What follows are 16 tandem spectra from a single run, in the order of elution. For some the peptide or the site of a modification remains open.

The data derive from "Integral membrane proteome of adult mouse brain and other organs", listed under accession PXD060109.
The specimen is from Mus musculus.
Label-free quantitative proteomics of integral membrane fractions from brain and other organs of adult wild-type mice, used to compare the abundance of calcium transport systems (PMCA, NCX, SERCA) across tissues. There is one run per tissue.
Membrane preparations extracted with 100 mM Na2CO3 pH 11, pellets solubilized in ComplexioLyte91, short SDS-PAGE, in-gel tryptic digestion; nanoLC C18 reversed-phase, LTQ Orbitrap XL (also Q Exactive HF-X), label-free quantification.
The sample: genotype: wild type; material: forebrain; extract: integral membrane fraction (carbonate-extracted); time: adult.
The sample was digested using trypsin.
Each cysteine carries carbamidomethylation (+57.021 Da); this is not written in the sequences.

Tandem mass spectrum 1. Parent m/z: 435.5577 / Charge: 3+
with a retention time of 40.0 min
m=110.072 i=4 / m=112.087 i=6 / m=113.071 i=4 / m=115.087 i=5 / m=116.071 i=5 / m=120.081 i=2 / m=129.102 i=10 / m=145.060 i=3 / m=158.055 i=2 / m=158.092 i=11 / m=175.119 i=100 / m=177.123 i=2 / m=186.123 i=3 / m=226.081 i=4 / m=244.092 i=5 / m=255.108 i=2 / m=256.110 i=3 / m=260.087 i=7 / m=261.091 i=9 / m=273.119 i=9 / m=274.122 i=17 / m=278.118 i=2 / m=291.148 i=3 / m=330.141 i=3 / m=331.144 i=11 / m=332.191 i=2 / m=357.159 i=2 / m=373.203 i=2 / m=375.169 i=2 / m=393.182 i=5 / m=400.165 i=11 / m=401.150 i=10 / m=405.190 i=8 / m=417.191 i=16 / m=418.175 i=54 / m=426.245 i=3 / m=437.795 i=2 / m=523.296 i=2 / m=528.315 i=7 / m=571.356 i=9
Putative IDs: {"SPSAEAAAPPPGPR": "tentative, 60%"}
Annotation:
* 112.087 = imm(R-NH3)
* 158.092 = y1-NH3+
* 175.119 = y1+
* 373.203 = y8-NH3++
* 426.245 = y4+
* 523.296 = y5+

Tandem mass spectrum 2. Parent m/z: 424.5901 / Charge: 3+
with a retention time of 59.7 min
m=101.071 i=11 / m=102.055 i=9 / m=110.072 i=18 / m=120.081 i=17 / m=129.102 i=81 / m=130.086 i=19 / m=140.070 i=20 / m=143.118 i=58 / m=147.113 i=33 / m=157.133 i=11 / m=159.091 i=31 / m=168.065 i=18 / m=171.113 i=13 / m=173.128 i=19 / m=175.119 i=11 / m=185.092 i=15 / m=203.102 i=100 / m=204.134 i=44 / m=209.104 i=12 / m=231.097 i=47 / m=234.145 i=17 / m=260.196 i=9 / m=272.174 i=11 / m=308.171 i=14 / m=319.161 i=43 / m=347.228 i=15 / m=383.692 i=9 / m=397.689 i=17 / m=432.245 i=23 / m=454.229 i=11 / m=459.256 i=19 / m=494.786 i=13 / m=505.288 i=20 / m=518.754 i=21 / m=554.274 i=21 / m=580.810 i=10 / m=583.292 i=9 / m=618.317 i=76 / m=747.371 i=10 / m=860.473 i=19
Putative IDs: {"AVLKEGTDVVIK": "good, 90%"}
Error: -0.9 ppm; Bonds covered: 5 of 11; Protein match: Isoleucine--tRNA ligase, mitochondrial (Iars2, Q8BIJ6)
Annotation:
* 102.055 = imm(E)
* 129.102 = y1-H2O+
* 130.086 = y1-NH3+
* 143.118 = a2+
* 147.113 = y1+
* 171.113 = b2+
* 260.196 = y2+
* 494.786 = y9++
* 860.473 = y8+

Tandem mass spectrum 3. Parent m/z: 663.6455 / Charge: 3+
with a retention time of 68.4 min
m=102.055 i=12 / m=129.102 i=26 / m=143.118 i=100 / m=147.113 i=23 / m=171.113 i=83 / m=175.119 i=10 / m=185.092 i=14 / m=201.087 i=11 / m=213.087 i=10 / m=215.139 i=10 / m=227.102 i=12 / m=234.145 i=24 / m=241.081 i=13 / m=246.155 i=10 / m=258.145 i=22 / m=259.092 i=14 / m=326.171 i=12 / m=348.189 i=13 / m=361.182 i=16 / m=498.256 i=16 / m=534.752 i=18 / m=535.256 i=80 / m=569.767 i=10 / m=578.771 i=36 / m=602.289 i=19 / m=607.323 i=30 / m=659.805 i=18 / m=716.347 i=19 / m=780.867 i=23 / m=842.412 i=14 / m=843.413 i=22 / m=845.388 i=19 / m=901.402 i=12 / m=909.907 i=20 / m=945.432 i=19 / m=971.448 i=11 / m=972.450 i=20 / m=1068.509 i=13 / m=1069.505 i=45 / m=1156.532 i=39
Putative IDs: {"VAEEELDTEDRPAWNSK": "firm, 99%"}
Error: +1.2 ppm; Bonds covered: 10 of 16; Protein match: Sodium-dependent neutral amino acid transporter SLC6A17 (Slc6a17, Q8BJI1)
Annotation:
* 102.055 = imm(E)
* 129.102 = y1-H2O+
* 143.118 = a2+
* 147.113 = y1+
* 171.113 = b2+
* 201.087 = int AE
* 234.145 = y2+
* 241.081 = int EE-H2O
* 259.092 = int EE
* 348.189 = y3+
* 602.289 = y10++
* 659.805 = y11++
* 716.347 = y12++
* 780.867 = y13++
* 845.388 = y14++
* 901.402 = y15-NH3++
* 909.907 = y15++
* 945.432 = y16++
Another precursor seems to contribute: AVSPENMVTYSK [z=2] - b3+ 258.145, y4+ 498.256, y7+ 842.412, y8+ 971.448, y9+ 1068.509

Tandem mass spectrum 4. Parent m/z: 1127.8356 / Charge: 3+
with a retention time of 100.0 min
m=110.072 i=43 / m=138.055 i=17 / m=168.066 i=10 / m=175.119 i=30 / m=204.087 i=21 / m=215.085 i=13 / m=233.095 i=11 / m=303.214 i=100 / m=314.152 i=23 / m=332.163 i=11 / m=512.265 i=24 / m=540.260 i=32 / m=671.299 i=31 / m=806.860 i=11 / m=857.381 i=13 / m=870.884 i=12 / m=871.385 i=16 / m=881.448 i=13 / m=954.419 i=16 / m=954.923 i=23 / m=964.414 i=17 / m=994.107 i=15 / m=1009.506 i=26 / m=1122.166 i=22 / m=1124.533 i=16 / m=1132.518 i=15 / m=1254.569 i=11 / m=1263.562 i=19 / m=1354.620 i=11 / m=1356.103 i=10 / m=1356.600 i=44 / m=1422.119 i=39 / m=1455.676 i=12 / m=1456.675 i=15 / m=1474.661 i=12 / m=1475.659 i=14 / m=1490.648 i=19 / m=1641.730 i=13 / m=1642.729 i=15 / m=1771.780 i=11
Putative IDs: {"MTVAHMWFDNQIHEADTTEDQSGATFDKR": "firm, 99%"}
Error: +0.7 ppm; Bonds covered: 14 of 28; Protein match: Sodium/potassium-transporting ATPase subunit alpha-2 (Atp1a2, Q6PIE5)
Annotation:
* 110.072 = imm(H)
* 175.119 = y1+
* 215.085 = b2-H2O+
* 233.095 = b2+
* 303.214 = y2+
* 314.152 = b3-H2O+
* 332.163 = b3+
* 512.265 = a5+
* 540.260 = b5+
* 671.299 = b6+
* 857.381 = b7+
* 870.884 = b14++
* 871.385 = b14++ isotope
* 881.448 = y8+
* 954.419 = y17++
* 954.923 = y17++ isotope
* 1009.506 = y9+
* 1122.166 = parent-NH3+++
* 1124.533 = y10+
* 1354.620 = y12+
* 1356.103 = y23++
* 1455.676 = y13+
* 1456.675 = y13+ isotope
* 1474.661 = b12+
* 1475.659 = b12+ isotope
* 1641.730 = y15+
* 1642.729 = y15+ isotope

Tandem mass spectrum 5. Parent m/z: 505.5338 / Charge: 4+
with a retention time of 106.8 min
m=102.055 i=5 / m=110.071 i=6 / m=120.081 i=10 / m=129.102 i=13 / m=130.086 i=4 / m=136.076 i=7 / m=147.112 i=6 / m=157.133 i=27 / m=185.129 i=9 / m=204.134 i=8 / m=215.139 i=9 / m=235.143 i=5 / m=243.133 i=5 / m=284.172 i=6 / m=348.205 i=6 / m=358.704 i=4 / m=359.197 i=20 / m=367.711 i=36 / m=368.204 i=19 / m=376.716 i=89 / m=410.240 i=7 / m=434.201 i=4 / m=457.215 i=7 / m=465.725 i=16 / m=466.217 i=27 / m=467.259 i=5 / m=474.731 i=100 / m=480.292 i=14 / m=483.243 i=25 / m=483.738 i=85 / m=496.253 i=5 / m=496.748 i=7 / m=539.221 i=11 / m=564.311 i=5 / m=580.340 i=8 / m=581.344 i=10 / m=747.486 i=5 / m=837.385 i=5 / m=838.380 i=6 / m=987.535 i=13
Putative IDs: {"AIELLEKLQESGEVPVHK": "tentative, 60%"}
Annotation:
* 102.055 = imm(E)
* 110.071 = imm(H)
* 129.102 = y1-H2O+
* 130.086 = y1-NH3+
* 147.112 = y1+
* 157.133 = a2+
* 185.129 = b2+
* 284.172 = y2+
* 480.292 = y4+

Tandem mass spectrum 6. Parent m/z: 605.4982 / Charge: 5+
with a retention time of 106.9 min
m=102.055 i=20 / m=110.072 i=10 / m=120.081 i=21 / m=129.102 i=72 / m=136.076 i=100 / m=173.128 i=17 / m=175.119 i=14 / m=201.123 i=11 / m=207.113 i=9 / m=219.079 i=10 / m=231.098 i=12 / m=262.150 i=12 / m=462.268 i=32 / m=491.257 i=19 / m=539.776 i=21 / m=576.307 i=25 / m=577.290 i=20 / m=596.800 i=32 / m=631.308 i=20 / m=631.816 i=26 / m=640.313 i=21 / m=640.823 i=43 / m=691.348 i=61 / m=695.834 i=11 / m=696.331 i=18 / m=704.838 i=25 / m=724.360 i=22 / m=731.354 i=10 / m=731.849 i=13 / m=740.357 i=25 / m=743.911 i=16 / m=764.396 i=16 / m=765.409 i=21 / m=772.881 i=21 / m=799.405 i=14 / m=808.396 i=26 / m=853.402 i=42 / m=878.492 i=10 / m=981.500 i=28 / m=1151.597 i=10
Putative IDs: {"KLLEAHEEQNSEAYTEAVKEFDSISR": "firm, 99%"}
Error: +0.9 ppm; Bonds covered: 15 of 25; Protein match: Beta-soluble NSF attachment protein (Napb, P28663)
Annotation:
* 102.055 = imm(E)
* 110.072 = imm(H)
* 120.081 = imm(F)
* 136.076 = imm(Y)
* 173.128 = int SI-CO
* 175.119 = y1+
* 201.123 = int SI
* 231.098 = int TE
* 262.150 = y2+
* 462.268 = y4+
* 491.257 = y8++
* 539.776 = b9++
* 576.307 = y10++
* 577.290 = y5+
* 596.800 = b10++
* 631.308 = b11-H2O++
* 640.313 = b11++
* 640.823 = y11++
* 691.348 = y12++
* 695.834 = b12-H2O++
* 696.331 = b12-NH3++
* 704.838 = b12++
* 724.360 = y6+
* 731.354 = b13-H2O++
* 731.849 = b13-NH3++
* 740.357 = b13++
* 772.881 = y13++
* 799.405 = y14-H2O++
* 808.396 = y14++
* 853.402 = y7+
* 981.500 = y8+
* 1151.597 = y10+

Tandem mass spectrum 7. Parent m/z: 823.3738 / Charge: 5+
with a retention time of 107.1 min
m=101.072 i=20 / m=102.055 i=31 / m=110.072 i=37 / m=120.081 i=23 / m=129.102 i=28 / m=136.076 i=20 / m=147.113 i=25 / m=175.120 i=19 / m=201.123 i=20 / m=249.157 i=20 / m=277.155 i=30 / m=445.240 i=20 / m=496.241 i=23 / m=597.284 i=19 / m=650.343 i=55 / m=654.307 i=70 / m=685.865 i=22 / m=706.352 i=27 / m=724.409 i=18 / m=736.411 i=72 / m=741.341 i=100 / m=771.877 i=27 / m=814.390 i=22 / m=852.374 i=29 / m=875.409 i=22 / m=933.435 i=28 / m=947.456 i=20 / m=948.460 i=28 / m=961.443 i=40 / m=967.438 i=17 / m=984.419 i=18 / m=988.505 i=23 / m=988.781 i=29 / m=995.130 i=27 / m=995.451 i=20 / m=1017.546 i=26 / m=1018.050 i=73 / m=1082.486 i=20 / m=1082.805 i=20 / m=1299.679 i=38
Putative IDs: {"TGTLTQNRMTVAHMWFDNQIHEADTTEDQSGTSFDK": "good, 90%"}
Error: +1.2 ppm; Bonds covered: 9 of 35; Protein match: Sodium/potassium-transporting ATPase subunit alpha-3 (Atp1a3, Q6PIC6)
Annotation:
* 101.072 = imm(Q)
* 102.055 = imm(E)
* 110.072 = imm(H)
* 120.081 = imm(F)
* 129.102 = y1-H2O+
* 147.113 = y1+
* 496.241 = y4+
* 597.284 = y5+
* 654.307 = y6+
* 706.352 = b13++
* 741.341 = y7+
* 771.877 = b14++
* 852.374 = y8-NH3+
* 933.435 = b24+++
* 984.419 = y9+

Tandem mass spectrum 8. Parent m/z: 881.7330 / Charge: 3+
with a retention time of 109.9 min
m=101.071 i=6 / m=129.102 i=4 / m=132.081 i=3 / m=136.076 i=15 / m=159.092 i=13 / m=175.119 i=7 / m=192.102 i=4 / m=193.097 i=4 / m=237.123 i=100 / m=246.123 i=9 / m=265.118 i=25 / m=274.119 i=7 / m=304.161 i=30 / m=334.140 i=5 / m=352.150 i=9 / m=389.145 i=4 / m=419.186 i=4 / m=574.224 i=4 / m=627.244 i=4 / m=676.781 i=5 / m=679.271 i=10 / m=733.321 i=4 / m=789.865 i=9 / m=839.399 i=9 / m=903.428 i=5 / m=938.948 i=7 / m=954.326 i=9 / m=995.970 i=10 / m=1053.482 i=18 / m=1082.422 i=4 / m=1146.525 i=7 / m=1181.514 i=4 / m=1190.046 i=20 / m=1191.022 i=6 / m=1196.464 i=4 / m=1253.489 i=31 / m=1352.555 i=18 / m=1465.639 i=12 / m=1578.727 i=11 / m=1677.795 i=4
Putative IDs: {"TYSWDNAQVLLVGNKCDMEDER": "firm, 99%"}
Error: +1.2 ppm; Bonds covered: 18 of 21; Protein match: Ras-related protein Rab-3A (Rab3a, P63011)
Annotation:
* 101.071 = imm(Q)
* 136.076 = imm(Y)
* 159.092 = imm(W)
* 175.119 = y1+
* 237.123 = a2+
* 246.123 = int SW-CO
* 265.118 = b2+
* 274.119 = int SW
* 304.161 = y2+
* 334.140 = b3-H2O+
* 352.150 = b3+
* 389.145 = int SWD
* 419.186 = y3+
* 627.244 = y10++
* 676.781 = y11++
* 679.271 = y5+
* 733.321 = y12++
* 789.865 = y13++
* 839.399 = y14++
* 903.428 = y15++
* 938.948 = y16++
* 954.326 = y7+
* 995.970 = y17++
* 1053.482 = y18++
* 1082.422 = y8+
* 1146.525 = y19++
* 1181.514 = y20-NH3++
* 1190.046 = y20++
* 1196.464 = y9+
* 1253.489 = y10+
* 1352.555 = y11+
* 1465.639 = y12+
* 1578.727 = y13+
* 1677.795 = y14+

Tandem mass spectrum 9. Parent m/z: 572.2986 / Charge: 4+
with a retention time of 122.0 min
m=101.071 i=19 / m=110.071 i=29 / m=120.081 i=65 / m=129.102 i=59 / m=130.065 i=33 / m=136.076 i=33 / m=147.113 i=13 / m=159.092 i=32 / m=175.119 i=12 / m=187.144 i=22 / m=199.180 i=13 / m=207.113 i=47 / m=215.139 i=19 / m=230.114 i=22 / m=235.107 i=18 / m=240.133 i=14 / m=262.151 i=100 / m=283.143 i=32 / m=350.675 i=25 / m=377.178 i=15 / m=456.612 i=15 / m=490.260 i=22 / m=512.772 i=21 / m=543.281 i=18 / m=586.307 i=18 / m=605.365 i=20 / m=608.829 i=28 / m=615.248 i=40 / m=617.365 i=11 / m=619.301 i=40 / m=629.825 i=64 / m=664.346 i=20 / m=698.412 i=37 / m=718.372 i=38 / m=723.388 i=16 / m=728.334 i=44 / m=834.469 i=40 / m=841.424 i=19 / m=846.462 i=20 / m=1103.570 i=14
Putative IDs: {"SFHNELLTQLEQKVELDSR": "firm, 99%"}
Error: +0.1 ppm; Bonds covered: 13 of 18; Protein match: BAR/IMD domain-containing adapter protein 2 (Baiap2, Q8BKX1)
Annotation:
* 101.071 = imm(Q)
* 110.071 = imm(H)
* 120.081 = imm(F)
* 175.119 = y1+
* 187.144 = int LT-CO
* 207.113 = a2+
* 215.139 = int LT
* 230.114 = int TQ
* 235.107 = b2+
* 262.151 = y2+
* 377.178 = y3+
* 490.260 = y4+
* 543.281 = y9-H2O++
* 608.829 = y10++
* 615.248 = b5+
* 619.301 = y5+
* 664.346 = y11-NH3++
* 718.372 = y6+
* 723.388 = y12++
* 728.334 = b6+
* 841.424 = b7+
* 846.462 = y7+
* 1103.570 = y9+

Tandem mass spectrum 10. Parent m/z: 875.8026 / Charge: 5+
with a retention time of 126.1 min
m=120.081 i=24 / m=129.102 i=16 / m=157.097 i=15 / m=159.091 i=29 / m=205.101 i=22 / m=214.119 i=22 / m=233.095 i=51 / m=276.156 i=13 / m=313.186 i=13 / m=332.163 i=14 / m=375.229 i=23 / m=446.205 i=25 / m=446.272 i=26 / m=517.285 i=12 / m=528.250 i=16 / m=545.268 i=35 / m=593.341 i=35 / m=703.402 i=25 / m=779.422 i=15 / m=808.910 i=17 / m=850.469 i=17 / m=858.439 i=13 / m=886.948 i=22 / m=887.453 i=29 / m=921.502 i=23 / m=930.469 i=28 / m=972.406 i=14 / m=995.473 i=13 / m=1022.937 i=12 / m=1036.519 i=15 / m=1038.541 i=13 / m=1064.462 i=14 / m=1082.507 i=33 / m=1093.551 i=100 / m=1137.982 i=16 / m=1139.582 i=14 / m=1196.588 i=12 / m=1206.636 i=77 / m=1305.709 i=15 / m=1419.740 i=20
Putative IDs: {"MTVAHM[+15.9949]WFDNQIHEADTTENQSGVSFDKTSATWFALSR": "good, 90%"}
Error: +0.5 ppm; Bonds covered: 12 of 37; Protein match: Sodium/potassium-transporting ATPase subunit alpha-1 (Atp1a1, Q8VDN2)
Annotation:
* 120.081 = imm(F)
* 159.091 = imm(W)
* 205.101 = a2+
* 233.095 = b2+
* 332.163 = b3+
* 375.229 = y3+
* 446.205 = int SATW
* 446.272 = y4+
* 593.341 = y5+
* 779.422 = y6+
* 808.910 = y14++
* 858.439 = y15++
* 886.948 = y16++
* 887.453 = y16++ isotope
* 930.469 = y17++
* 1038.541 = y9+
* 1064.462 = b18-NH3++
* 1139.582 = y10+

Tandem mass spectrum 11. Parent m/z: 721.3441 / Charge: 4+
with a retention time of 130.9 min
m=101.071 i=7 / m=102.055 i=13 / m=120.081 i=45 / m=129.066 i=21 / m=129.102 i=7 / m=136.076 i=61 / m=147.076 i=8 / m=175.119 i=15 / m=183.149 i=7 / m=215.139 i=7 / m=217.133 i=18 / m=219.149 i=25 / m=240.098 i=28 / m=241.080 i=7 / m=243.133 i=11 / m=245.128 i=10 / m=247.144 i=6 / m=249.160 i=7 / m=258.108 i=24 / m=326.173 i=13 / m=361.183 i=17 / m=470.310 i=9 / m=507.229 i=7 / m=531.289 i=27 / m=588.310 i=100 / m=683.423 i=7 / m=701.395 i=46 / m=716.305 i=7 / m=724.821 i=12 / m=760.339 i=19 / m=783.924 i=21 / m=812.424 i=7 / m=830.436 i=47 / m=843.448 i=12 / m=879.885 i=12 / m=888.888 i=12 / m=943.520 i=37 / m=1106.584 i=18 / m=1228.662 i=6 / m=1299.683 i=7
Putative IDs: {"EQPLDEEM[+15.9949]KEAFQNAYLELGGLGER": "good, 90%"}
Error: +1.1 ppm; Bonds covered: 9 of 24; Protein match: Sodium/potassium-transporting ATPase subunit alpha-3 (Atp1a3, Q6PIC6)
Annotation:
* 101.071 = imm(Q)
* 102.055 = a1+
* 120.081 = imm(F)
* 136.076 = imm(Y)
* 175.119 = y1+
* 215.139 = int LE-CO
* 240.098 = b2-H2O+
* 241.080 = b2-NH3+
* 243.133 = int LE
* 258.108 = b2+
* 326.173 = int PLD
* 361.183 = y3+
* 531.289 = y5+
* 588.310 = y6+
* 701.395 = y7+
* 812.424 = y8-H2O+
* 830.436 = y8+
* 879.885 = b15-H2O++
* 888.888 = b15++
* 943.520 = y9+
* 1106.584 = y10+

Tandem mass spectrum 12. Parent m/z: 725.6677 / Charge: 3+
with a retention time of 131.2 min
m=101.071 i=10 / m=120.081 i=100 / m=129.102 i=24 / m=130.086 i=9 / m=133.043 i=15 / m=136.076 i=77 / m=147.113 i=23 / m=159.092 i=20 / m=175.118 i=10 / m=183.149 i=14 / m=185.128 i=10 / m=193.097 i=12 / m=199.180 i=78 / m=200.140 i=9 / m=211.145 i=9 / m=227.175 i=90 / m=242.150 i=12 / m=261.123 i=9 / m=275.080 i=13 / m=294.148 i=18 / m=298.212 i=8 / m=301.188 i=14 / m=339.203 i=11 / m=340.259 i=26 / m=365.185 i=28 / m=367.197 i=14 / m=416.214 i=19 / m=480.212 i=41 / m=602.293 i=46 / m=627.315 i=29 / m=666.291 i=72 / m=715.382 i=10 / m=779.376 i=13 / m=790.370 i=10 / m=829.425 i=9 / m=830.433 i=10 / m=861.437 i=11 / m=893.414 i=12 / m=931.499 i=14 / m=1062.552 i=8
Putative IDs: {"LLLAGYDDFNCNIWDAM[+15.9949]K": "firm, 99%"}
Error: +0.0 ppm; Bonds covered: 10 of 17; Protein match: Guanine nucleotide-binding protein G(I)/G(S)/G(T) subunit beta-2 (Gnb2, P62880)
Annotation:
* 120.081 = imm(F)
* 129.102 = y1-H2O+
* 130.086 = y1-NH3+
* 133.043 = imm(C(cam))
* 136.076 = imm(Y)
* 147.113 = y1+
* 159.092 = imm(W)
* 185.128 = int LA
* 199.180 = a2+
* 227.175 = b2+
* 242.150 = int LAG
* 275.080 = int NC
* 294.148 = y2+
* 298.212 = int LLA
* 301.188 = y3-CH4SO+
* 340.259 = b3+
* 365.185 = y3+
* 416.214 = y4-CH4SO+
* 480.212 = y4+
* 602.293 = y5-CH4SO+
* 666.291 = y5+
* 715.382 = y6-CH4SO+
* 779.376 = y6+
* 829.425 = y7-CH4SO+
* 861.437 = b8+
* 893.414 = y7+

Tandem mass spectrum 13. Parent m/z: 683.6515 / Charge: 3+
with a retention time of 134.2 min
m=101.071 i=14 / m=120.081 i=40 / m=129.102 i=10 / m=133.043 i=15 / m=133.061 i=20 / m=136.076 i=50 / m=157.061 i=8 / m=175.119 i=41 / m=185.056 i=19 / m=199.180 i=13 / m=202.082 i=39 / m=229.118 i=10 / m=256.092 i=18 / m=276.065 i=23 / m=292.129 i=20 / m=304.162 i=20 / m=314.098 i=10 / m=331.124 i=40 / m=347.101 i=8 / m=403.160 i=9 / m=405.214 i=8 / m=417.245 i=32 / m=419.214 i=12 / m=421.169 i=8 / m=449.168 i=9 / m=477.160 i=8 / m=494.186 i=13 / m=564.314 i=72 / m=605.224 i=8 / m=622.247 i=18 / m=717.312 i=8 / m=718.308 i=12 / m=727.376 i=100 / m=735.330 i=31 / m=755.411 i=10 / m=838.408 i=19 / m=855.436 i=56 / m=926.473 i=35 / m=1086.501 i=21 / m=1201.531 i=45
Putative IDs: {"SNEYQLIDCAQYFLER": "firm, 99%"}
Error: +0.8 ppm; Bonds covered: 14 of 15; Protein match: Guanine nucleotide-binding protein G(olf) subunit alpha (Gnal, Q8CGK7)
Annotation:
* 101.071 = imm(Q)
* 120.081 = imm(F)
* 133.043 = imm(C(cam))
* 136.076 = imm(Y)
* 175.119 = y1+
* 185.056 = b2-NH3+
* 202.082 = b2+
* 229.118 = int ID
* 276.065 = int DC
* 292.129 = int YQ
* 304.162 = y2+
* 314.098 = b3-NH3+
* 331.124 = b3+
* 347.101 = int DCA
* 403.160 = int EYQ-H2O
* 405.214 = int YQL
* 417.245 = y3+
* 419.214 = y6-H2O++
* 421.169 = int EYQ
* 477.160 = b4-NH3+
* 494.186 = b4+
* 564.314 = y4+
* 605.224 = b5-NH3+
* 622.247 = b5+
* 718.308 = b6-NH3+
* 727.376 = y5+
* 735.330 = b6+
* 838.408 = y6-NH3+
* 855.436 = y6+
* 926.473 = y7+
* 1086.501 = y8+
* 1201.531 = y9+

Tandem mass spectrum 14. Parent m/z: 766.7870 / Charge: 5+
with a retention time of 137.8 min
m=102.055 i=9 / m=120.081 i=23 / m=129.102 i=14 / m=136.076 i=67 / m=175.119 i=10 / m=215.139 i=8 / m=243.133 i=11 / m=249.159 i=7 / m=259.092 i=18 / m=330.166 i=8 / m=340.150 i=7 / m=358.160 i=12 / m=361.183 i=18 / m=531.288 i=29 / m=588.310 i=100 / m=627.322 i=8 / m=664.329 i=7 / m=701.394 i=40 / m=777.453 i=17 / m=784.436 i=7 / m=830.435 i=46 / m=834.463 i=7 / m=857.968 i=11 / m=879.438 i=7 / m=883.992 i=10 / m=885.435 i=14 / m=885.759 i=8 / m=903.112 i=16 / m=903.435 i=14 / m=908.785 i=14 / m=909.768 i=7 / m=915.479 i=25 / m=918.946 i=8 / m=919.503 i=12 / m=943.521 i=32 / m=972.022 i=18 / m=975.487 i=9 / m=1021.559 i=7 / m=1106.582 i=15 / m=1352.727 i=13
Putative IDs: {"CSSILLHGKEQPLDEELKDAFQNAYLELGGLGER": "good, 90%"}
Error: -0.2 ppm; Bonds covered: 11 of 33; Protein match: Sodium/potassium-transporting ATPase subunit alpha-1 (Atp1a1, Q8VDN2)
Annotation:
* 102.055 = imm(E)
* 120.081 = imm(F)
* 136.076 = imm(Y)
* 175.119 = y1+
* 215.139 = int EL-CO
* 243.133 = int EL
* 259.092 = int EE
* 340.150 = int LDE-H2O
* 358.160 = int LDE
* 361.183 = y3+
* 531.288 = y5+
* 588.310 = y6+
* 627.322 = b11++
* 701.394 = y7+
* 830.435 = y8+
* 908.785 = b24+++
* 918.946 = b16++
* 943.521 = y9+
* 975.487 = b17++
* 1106.582 = y10+

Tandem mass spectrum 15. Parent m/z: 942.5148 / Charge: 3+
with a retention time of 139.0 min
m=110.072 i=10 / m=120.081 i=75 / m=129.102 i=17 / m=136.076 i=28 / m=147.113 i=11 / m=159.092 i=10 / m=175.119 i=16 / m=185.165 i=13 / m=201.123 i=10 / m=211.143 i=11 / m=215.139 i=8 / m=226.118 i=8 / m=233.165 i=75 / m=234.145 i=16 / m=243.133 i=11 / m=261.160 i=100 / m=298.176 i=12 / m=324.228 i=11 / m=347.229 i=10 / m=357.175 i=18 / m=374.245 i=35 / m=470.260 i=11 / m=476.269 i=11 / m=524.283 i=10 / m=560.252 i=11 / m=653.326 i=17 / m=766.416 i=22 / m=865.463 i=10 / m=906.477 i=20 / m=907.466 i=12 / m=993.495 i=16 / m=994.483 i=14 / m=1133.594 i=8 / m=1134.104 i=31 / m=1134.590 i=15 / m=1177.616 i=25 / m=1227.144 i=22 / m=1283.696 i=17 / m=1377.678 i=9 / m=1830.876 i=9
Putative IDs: {"LFLVSPLIISHEINQQSPFWEISK": "good, 90%"}
Error: +2.2 ppm; Bonds covered: 9 of 23; Protein match: G protein-activated inward rectifier potassium channel 2 (Kcnj6, P48542)
Annotation:
* 110.072 = imm(H)
* 120.081 = imm(F)
* 129.102 = y1-H2O+
* 147.113 = y1+
* 159.092 = imm(W)
* 201.123 = int IS
* 211.143 = int PL
* 215.139 = int EI-CO
* 233.165 = a2+
* 234.145 = y2+
* 243.133 = int EI
* 261.160 = b2+
* 298.176 = int SPL
* 324.228 = int PLI
* 347.229 = y3+
* 357.175 = int EIN
* 374.245 = b3+
* 476.269 = y4+
* 560.252 = int PFWE
* 906.477 = y7+
* 993.495 = y8+
* 1133.594 = y19++

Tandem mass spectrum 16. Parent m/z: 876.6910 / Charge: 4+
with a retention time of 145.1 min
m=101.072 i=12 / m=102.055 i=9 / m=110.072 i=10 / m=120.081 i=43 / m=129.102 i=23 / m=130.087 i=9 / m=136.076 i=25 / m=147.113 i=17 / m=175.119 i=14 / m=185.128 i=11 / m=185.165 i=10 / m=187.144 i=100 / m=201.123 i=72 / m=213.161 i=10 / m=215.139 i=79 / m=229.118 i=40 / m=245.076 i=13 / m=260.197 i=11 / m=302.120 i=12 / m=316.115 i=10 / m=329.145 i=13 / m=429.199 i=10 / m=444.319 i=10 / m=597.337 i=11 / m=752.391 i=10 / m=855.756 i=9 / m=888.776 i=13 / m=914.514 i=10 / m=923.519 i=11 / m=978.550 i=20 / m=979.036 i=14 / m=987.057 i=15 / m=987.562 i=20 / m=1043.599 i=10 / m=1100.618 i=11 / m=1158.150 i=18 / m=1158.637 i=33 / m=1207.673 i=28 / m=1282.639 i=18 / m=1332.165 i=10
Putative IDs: {"DLADELALVDVMEDKLKGEMMDLQHGSLFLK": "tentative, 60%"}
Annotation:
* 101.072 = imm(Q)
* 102.055 = imm(E)
* 110.072 = imm(H)
* 120.081 = imm(F)
* 129.102 = y1-H2O+
* 130.087 = y1-NH3+
* 147.113 = y1+
* 201.123 = a2+
* 229.118 = b2+
* 260.197 = y2+
* 316.115 = int ADE
* 429.199 = int LADE
* 1282.639 = y22++
* 1332.165 = y23++